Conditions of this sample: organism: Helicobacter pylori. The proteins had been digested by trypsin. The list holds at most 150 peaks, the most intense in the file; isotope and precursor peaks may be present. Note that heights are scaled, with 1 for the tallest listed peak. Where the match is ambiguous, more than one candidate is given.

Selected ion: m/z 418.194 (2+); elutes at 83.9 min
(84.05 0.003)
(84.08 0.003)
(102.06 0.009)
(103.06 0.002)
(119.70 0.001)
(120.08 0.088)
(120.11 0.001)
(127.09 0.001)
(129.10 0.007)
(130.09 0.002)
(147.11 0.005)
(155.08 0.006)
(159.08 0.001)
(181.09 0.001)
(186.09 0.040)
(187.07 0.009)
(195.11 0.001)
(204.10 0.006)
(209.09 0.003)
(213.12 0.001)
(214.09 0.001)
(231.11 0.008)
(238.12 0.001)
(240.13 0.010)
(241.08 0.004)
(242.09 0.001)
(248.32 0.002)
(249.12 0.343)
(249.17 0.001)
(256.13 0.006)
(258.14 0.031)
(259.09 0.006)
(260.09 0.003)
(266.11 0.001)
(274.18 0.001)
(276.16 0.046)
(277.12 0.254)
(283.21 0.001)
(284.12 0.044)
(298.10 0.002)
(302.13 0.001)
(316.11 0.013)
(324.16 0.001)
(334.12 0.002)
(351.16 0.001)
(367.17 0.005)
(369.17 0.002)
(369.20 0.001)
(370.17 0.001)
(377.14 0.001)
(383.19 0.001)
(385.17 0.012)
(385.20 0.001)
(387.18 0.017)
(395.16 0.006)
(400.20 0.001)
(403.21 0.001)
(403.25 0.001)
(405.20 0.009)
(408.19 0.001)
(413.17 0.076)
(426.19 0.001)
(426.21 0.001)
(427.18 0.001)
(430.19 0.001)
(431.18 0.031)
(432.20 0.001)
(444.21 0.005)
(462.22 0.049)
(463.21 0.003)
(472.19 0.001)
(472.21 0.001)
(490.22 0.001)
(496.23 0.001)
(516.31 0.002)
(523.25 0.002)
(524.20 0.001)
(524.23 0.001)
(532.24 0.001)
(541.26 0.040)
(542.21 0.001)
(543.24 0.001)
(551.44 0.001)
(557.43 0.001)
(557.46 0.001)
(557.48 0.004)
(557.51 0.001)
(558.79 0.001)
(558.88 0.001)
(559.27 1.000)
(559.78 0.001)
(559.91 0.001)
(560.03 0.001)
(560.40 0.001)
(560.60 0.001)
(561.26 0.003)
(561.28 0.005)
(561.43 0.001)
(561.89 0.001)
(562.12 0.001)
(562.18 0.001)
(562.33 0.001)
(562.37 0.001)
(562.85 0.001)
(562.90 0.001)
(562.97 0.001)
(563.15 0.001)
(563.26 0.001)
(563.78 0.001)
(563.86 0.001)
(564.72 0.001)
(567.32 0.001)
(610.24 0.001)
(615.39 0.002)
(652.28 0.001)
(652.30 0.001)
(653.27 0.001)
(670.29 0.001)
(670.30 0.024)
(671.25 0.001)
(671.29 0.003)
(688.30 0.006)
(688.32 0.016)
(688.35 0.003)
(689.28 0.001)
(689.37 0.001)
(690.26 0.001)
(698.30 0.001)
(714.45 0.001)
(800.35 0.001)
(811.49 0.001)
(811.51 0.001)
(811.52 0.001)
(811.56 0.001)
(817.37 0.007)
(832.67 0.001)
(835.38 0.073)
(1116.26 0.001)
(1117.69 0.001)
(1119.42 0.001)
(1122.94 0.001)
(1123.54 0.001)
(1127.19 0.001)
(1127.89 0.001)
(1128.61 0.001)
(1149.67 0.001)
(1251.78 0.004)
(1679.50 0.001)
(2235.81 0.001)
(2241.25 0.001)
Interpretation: FEPGEEK, 0.99
Chemical formula: C37H54N8O14
Bonds covered: 6 of 6
Source protein: Urease subunit alpha (ureA, P14916)
Residues: 176-182
Measured neutral mass: 834.373 Da
Ion assignments: immonium E at 102.06; immonium F at 120.08; PG-CO internal at 127.09; y1-H2O at 129.10; y1-NH3 at 130.09; y1 at 147.11; PG internal at 155.08; GE-CO internal at 159.08; GE internal at 187.07; EE-H2O internal at 241.08; EE-H2O internal isotope at 242.09; a2 at 249.12; y2-H2O at 258.14; EE internal at 259.09; EPG-H2O internal at 266.11; y2 at 276.16; b2 at 277.12; EPG internal at 284.12; GEE-H2O internal at 298.10; GEE internal at 316.11; y3-H2O at 387.18; y3 at 405.20; EPGE internal at 413.17; y4-H2O at 444.21; y4 at 462.22; y5-H2O at 541.26; y5 at 559.27; y6-H2O at 670.30; y6-NH3 at 671.29; y6 at 688.32; b6 at 689.28; p at 835.38